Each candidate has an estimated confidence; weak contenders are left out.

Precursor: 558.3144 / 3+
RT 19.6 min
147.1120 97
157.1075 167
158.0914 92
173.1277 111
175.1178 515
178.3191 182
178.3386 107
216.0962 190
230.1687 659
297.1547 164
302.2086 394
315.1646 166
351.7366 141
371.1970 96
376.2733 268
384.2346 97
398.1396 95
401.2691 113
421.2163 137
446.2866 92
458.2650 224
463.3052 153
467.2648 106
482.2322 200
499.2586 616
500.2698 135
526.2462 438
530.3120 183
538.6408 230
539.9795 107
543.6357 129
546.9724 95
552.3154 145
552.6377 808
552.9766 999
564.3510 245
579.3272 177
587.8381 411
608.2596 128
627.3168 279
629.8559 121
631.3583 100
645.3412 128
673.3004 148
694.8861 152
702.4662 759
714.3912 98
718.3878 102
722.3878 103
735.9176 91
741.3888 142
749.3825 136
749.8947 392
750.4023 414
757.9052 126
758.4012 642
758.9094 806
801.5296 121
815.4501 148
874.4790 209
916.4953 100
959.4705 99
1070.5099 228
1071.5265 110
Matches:
#1 RQVDQLTNDK[TMT6plex]AR (very strong)
Matched intensity: 58% | Bond coverage: 9 of 11 | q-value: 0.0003 | Source protein: Vimentin (VIM, P08670) | Organism: Homo sapiens | Precursor neutral mass: 1671.921 Da
Matched peaks:
147.1120 97 [?]
157.1075 167 [y1-H2O]
158.0914 92 [y1-NH3]
173.1277 111 [?]
175.1178 515 [y1]
178.3191 182 [?]
178.3386 107 [?]
216.0962 190 [internal TN]
230.1687 659 [whole tag]
297.1547 164 [?]
302.2086 394 [y3++]
315.1646 166 [?]
351.7366 141 [?]
371.1970 96 [?]
376.2733 268 [?]
384.2346 97 [b3]
398.1396 95 [?]
401.2691 113 [?]
421.2163 137 [?]
446.2866 92 [?]
458.2650 224 [y6-H2O++]
463.3052 153 [?]
467.2648 106 [y6++]
482.2322 200 [b4-NH3]
499.2586 616 [b4]
500.2698 135 [?]
526.2462 438 [?]
530.3120 183 [?]
538.6408 230 [?]
539.9795 107 [?]
543.6357 129 [?]
546.9724 95 [?]
552.3154 145 [prec-H2O+++]
552.6377 808 [prec-NH3+++]
552.9766 999 [prec-NH3+++ M+1]
564.3510 245 [?]
579.3272 177 [y8-NH3++]
587.8381 411 [y8++]
608.2596 128 [?]
627.3168 279 [b5]
629.8559 121 [?]
631.3583 100 [?]
645.3412 128 [y9++]
673.3004 148 [?]
694.8861 152 [y10++]
702.4662 759 [?]
714.3912 98 [b10++]
718.3878 102 [?]
722.3878 103 [b6-H2O]
735.9176 91 [?]
741.3888 142 [b11-NH3++]
749.3825 136 [?]
749.8947 392 [b11++]
750.4023 414 [y11-NH3++]
757.9052 126 [?]
758.4012 642 [?]
758.9094 806 [y11++]
801.5296 121 [?]
815.4501 148 [y5-NH3]
874.4790 209 [?]
916.4953 100 [y6-NH3]
959.4705 99 [?]
1070.5099 228 [b9]
1071.5265 110 [?]

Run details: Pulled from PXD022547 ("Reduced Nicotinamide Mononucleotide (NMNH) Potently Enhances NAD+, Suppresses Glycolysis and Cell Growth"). Derived from Homo sapiens. Conditions of this sample: material: cultured cells. The sample was digested using trypsin. Acquisition: HCD on Orbitrap Fusion Lumos.